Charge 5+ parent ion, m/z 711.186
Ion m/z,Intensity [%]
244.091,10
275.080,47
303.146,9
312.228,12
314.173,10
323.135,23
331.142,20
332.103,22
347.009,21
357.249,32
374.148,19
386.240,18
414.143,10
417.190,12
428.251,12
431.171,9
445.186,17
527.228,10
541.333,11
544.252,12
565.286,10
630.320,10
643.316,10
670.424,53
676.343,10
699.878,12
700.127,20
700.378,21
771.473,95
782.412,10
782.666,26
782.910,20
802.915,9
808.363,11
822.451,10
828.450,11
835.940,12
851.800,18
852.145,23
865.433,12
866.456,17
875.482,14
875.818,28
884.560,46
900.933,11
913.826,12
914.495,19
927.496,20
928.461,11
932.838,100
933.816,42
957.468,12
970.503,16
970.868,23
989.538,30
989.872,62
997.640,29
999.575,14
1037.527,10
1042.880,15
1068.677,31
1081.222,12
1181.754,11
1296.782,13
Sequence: no reliable match
Observed mass: 3550.894 Da

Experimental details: The sample under study is from Arabidopsis thaliana. The instrument used was Q Exactive.